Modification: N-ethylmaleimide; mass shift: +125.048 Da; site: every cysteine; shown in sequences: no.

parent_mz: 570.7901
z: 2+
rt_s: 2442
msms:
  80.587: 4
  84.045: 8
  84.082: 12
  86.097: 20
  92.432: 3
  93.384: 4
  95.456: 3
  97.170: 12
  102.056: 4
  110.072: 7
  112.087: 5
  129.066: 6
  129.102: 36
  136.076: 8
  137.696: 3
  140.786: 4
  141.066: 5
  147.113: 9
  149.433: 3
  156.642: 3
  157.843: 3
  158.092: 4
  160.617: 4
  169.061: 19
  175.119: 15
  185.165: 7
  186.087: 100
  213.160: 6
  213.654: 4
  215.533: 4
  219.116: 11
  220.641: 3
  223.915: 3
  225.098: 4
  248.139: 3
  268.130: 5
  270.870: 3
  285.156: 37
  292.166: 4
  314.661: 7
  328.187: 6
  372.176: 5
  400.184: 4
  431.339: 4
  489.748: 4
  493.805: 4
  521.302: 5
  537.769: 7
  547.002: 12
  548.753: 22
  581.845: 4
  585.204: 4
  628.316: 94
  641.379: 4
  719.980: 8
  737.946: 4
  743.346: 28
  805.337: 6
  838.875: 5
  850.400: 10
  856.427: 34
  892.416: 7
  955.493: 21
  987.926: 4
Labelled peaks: 84.045 immonium Q-17 | 86.097 immonium L/I | 112.087 immonium R-17 | 158.092 a(2) | 169.061 b(2)-17 | 175.119 y(1) | 185.165 internal VI-28 | 186.087 b(2) | 213.160 internal VI | 268.130 b(3)-17 | 285.156 b(3) | 314.661 y(5)^2+ | 328.187 internal VID | 372.176 y(6)^2+ | 628.316 y(5) | 743.346 y(6) | 856.427 y(7) | 955.493 y(8)
Best candidate: GQVIDPQNNR (high, 98%)
Formula: C46H77N17O17; Theoretical neutral mass: 1139.5683 Da; Precursor error: -2.4 ppm; Cleavages seen: 5 of 9; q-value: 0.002; From protein: Short stop, isoform H (shot, A1Z9J3); Species: Drosophila melanogaster; Measured neutral mass: 1139.566 Da; Residues whose order the peaks leave open: G1-Q2, P6-N9

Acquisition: Taxon: Drosophila melanogaster. Conditions of this sample: strain: S2R+; material: cells; genotype: control knockdown (lacZ dsRNA). The proteins had been digested by trypsin. Instrument and fragmentation method: Q Exactive Plus, HCD.